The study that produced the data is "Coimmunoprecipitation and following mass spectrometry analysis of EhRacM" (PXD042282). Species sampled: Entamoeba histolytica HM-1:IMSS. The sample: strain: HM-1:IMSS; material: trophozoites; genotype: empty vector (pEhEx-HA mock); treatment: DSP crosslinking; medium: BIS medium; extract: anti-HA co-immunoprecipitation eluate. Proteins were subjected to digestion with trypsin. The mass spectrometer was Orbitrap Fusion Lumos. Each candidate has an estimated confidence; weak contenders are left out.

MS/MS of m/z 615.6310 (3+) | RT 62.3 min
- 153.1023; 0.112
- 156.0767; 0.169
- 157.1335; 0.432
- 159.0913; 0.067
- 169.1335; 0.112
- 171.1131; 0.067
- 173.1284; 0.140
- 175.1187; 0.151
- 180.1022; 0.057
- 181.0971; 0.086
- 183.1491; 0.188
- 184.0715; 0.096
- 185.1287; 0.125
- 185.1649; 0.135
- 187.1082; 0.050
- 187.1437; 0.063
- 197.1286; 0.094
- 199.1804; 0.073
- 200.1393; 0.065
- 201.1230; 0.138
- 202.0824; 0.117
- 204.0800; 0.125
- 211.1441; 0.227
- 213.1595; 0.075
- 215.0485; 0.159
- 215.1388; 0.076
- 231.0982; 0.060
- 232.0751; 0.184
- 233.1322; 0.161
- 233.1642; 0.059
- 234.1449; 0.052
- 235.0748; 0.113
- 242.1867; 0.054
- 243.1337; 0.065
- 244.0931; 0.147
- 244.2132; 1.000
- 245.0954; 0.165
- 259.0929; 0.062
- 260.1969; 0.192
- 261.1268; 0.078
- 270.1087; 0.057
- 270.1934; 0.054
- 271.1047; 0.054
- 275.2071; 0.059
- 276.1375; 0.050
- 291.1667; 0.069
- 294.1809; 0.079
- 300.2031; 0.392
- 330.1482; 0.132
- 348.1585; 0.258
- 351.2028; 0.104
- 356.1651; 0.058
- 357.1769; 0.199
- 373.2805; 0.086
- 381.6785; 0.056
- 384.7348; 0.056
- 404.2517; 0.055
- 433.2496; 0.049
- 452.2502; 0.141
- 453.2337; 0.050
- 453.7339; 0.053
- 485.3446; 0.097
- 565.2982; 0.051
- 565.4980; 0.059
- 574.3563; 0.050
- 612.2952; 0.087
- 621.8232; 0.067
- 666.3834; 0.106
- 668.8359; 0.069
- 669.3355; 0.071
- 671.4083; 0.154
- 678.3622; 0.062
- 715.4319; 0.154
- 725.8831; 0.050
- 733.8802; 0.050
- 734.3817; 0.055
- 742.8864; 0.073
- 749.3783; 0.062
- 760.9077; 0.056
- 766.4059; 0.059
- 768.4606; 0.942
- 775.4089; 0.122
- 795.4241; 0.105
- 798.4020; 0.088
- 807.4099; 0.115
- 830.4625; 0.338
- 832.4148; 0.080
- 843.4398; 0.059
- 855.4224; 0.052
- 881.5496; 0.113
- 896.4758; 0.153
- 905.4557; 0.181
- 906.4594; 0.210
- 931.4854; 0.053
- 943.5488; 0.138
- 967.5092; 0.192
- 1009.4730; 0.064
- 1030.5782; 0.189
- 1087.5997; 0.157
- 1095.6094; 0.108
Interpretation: AC[Carbamidomethyl]EELM[Oxidation]KATETITGFK
Probability correct: 0.90
Modifications: carbamidomethylation on C2 and oxidation on M6
Elemental formula: C78H129N19O28S2
Monoisotopic mass: 1843.8696 Da
Cleavages seen: 12 of 15
Precursor neutral mass: 1843.871 Da
Peak labels: y9 (967.51) | b2 (232.08) | y8 (896.48) | y4 (452.25) | a2 (204.08) | y14-CH4SO^2+ (775.41) | y14^2+ (807.41) | y10 (1095.61) | y6 (666.38) | y7 (795.42) | y3 (351.20) | y14-H2O^2+ (798.40) | y2 (294.18) | y13^2+ (742.89) | y11^2+ (621.82) | y12^2+ (678.36) | y13-H2O^2+ 13C (734.38) | y13-H2O^2+ (733.88)